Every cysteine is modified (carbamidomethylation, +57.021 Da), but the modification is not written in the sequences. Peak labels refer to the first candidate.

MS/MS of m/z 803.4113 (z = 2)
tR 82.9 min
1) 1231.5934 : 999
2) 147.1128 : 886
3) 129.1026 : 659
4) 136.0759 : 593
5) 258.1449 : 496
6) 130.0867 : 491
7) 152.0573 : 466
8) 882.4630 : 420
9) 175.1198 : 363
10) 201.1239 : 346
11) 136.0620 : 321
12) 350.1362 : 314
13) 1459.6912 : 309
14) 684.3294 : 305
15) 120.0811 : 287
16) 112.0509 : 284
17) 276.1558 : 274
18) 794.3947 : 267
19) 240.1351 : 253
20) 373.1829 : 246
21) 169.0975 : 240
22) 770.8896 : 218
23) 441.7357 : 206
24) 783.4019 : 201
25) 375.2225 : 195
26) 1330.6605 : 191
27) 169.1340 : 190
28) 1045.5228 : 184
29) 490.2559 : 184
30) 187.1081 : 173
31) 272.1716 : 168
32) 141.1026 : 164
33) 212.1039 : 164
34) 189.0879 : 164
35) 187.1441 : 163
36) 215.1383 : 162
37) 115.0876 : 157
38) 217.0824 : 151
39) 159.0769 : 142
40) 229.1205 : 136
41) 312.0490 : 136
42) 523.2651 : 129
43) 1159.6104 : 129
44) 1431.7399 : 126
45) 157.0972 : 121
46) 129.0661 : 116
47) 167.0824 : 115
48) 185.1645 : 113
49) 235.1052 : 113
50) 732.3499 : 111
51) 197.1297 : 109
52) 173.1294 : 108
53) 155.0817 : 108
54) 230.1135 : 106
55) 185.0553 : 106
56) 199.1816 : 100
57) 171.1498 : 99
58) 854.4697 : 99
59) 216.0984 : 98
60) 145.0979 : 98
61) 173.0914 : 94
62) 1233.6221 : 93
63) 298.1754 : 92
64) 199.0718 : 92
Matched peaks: [(147.1128, "y1 +K"), (276.1558, "y2 +E"), (375.2225, "y3 +V"), (490.2559, "y4 +D"), (1233.6221, "y11"), (217.0824, "b2 +SE"), (373.1829, "b3 +R"), (684.3294, "b6 +PVD"), (783.4019, "b7 +V"), (882.4630, "b8 +V"), (441.7357, "b8++"), (1045.5228, "b9 +Y"), (523.2651, "b9++"), (1231.5934, "b11 +AD"), (1330.6605, "b12 +V"), (1459.6912, "b13 +E"), (129.1026, "y1-H2O"), (130.0867, "y1-NH3"), (258.1449, "y2-H2O"), (199.0718, "b2-H2O"), (189.0879, "a2"), (854.4697, "a8"), (794.3947, "p-H2O++"), (169.1340, "int(PV-CO)"), (197.1297, "int(PV)"), (235.1052, "int(YA)"), (350.1362, "int(YAD)"), (136.0759, "immonium Y")]
Sequences that fit:
1. SERPVDVVYADVEK [very strong, 99%]
Elemental formula: C70H112N18O25
Calculated mass: 1604.8046 Da
Residues whose order the peaks leave open: S1-E2, P4-D6

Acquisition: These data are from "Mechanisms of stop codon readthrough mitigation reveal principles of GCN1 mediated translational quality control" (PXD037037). The study covers Caenorhabditis elegans and Homo sapiens. Proteins were cut into peptides with trypsin. MS/MS on Q Exactive HF, fragmentation by HCD.